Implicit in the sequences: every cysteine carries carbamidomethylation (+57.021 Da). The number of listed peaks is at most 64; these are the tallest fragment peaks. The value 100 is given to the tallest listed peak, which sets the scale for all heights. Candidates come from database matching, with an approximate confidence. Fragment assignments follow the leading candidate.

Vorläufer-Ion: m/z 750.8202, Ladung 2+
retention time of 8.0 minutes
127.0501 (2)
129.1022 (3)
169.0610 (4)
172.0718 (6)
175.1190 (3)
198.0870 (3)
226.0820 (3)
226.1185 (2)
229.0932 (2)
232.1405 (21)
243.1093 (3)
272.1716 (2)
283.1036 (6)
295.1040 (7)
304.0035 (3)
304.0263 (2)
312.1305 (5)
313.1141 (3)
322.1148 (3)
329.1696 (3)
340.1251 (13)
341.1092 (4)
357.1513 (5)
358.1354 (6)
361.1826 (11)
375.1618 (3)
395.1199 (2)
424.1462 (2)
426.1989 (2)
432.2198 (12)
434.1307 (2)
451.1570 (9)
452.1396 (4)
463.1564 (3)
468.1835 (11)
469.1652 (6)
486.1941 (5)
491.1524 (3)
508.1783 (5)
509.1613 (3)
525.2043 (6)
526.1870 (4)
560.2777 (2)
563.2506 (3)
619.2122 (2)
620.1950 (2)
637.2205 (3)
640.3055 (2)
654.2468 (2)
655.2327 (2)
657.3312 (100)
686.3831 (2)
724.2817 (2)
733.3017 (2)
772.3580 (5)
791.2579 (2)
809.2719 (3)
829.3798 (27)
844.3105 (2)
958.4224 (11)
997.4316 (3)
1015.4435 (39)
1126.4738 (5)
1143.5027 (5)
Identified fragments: {"y1": 175.1190, "y2": 232.1405, "y3": 361.1826, "y4": 432.2198, "y5": 560.2777, "y6": 657.3312, "y7": 772.3580, "y8": 829.3798, "y9": 958.4224, "y10": 1015.4435, "y11": 1143.5027, "b4": 358.1354, "b5": 486.1941, "b9": 844.3105, "y6-NH3": 640.3055, "y10-H2O": 997.4316, "y11-NH3": 1126.4738, "y11-H2O++": 563.2506, "b2-H2O": 169.0610, "b3-H2O": 226.0820, "b4-H2O": 340.1251, "b4-NH3": 341.1092, "b5-H2O": 468.1835, "b5-NH3": 469.1652, "b6-H2O": 525.2043, "b6-NH3": 526.1870, "b7-H2O": 654.2468, "b7-NH3": 655.2327, "internal GN": 172.0718, "internal PQ": 226.1185, "internal GGN": 229.0932, "internal NQ": 243.1093, "internal GGNQ": 357.1513, "internal PQAE": 426.1989}
Ranked matches:
* EGGNQGEGDPQAEGR, probability 0.99
Mods: none
Chemical formula: C57H89N21O27
Calculated mass: 1499.6237 Da
Error: +1.4 ppm
Share of listed intensity explained: 78%
Protein: Protein phosphatase 1F (PPM1F, P49593)
Residues: 421-435
Protein's organism: Homo sapiens
Measured neutral mass: 1499.626 Da
Order not shown by the fragments: E1-N4

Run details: Organism: Homo sapiens. Conditions of this sample: material: oocyte (single cell); time: germinal vesicle stage; treatment: none (immature). The peptides come from proteins digested with trypsin. Instrument and fragmentation method: Q Exactive HF, HCD.